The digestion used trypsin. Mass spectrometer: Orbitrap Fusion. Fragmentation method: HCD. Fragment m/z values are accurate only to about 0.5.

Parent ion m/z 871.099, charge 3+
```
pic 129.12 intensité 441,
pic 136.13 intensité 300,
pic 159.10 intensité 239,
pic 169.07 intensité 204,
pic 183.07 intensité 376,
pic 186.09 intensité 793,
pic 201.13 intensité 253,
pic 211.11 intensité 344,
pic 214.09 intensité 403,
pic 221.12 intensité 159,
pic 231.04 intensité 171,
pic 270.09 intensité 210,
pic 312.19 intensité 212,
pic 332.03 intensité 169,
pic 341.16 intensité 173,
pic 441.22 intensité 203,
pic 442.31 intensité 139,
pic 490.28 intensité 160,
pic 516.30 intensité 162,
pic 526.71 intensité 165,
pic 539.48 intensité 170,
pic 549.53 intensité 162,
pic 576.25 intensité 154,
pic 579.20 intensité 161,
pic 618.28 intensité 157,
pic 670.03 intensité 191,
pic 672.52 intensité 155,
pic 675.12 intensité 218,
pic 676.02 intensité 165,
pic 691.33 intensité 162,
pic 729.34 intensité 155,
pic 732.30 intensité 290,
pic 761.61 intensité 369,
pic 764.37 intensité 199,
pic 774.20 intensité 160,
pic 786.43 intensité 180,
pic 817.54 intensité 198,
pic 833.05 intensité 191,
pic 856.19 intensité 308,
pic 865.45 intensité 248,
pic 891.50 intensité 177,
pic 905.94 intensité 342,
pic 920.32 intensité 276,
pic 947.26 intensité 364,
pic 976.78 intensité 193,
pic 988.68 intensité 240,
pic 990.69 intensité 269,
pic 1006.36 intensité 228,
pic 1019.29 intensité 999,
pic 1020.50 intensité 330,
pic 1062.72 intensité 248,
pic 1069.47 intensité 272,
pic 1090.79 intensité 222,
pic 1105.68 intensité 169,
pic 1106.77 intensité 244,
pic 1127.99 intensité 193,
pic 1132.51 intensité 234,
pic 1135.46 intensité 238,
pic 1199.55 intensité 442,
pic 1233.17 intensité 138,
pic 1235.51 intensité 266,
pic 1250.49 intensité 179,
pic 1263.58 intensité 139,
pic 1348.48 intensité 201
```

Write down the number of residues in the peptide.
21 amino acid residues.

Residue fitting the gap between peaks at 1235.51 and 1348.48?
The gap comes to 112.97. The residue that fits is leucine or isoleucine (L/I), residue mass 113.08.

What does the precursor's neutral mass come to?
2610.275 Da, calculated as (m/z − 1.00728) × 3.

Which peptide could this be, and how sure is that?
NVEEETKYIELMIVNDHLM(+15.99)FK
Confidence in the match: very strong

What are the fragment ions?
mz,ion
441.22,y3
221.12,y3++
691.33,y5
920.32,y7
1019.29,y8
1132.51,y9
1263.58,y10
891.50,y14++
1006.36,y16++
1135.46,y18++
1199.55,y19++
833.05,y20+++
214.09,b2
1235.51,b10
618.28,b10++
1348.48,b11
675.12,b11++
1233.17,b20++
129.12,y1-H2O
186.09,a2
136.13,immonium Y

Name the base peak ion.
m/z 1019.29 represents y8, namely the last 8 residues (VNDHLMFK), charge 1+.

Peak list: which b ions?
b2, b10, b11 and b20.